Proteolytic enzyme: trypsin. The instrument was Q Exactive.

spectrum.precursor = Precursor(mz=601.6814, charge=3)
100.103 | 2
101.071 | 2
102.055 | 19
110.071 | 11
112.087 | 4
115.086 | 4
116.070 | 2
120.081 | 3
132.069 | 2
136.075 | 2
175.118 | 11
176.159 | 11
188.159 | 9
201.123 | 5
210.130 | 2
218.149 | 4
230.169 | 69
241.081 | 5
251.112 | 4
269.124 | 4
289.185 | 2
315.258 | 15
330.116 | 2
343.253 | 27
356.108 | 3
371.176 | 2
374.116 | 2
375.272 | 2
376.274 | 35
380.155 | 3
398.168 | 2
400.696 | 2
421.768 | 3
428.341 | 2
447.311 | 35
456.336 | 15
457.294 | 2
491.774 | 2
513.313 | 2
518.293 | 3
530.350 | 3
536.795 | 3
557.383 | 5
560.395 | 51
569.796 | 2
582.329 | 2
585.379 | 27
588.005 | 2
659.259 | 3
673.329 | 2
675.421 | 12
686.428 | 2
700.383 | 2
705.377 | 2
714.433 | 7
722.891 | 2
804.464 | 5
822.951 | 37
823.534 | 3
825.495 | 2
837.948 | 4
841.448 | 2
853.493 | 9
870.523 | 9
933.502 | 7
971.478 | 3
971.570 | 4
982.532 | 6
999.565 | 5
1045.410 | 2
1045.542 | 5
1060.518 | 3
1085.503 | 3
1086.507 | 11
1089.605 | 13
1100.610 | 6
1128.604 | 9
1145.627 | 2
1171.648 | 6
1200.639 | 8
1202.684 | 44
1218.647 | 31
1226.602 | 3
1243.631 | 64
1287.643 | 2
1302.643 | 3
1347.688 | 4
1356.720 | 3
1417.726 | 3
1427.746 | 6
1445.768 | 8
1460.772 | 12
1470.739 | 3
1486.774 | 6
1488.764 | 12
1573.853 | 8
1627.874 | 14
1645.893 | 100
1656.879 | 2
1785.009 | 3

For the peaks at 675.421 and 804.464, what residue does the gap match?
gap=129.043; residue=glutamate (E); residue mass=129.043

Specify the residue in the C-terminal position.
Lysine, symbol K.

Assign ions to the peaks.
102.055 immonium E; 112.087 immonium R-NH3; 230.169 whole tag; 315.258 a1; 343.253 b1; 356.108 int EED-H2O; 374.116 int EED; 376.274 y1; 428.341 a2; 447.311 y2; 456.336 b2; 491.774 b6-NH3++; 536.795 y7-NH3++; 557.383 a3; 560.395 y3; 585.379 b3; 675.421 y4; 705.377 b10-H2O++; 804.464 y5; 853.493 b5-NH3; 870.523 b5; 933.502 y6; 971.570 a6; 982.532 b6-NH3; 999.565 b6; 1089.605 y7; 1100.610 a7; 1128.604 b7; 1200.639 y8-H2O; 1218.647 y8; 1226.602 b8-NH3; 1243.631 b8; 1347.688 y9; 1356.720 b9; 1427.746 b10; 1460.772 y10

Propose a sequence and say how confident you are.
(tmt)-IIEEREEDLAK(tmt)
How sure: 0.99

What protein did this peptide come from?
EF-hand domain-containing protein (NEMVEDRAFT_v1g153193, A8DV03), residues 112 to 122.

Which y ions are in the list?
y1, y2, y3, y4, y5, y6, y7, y8, y9 and y10.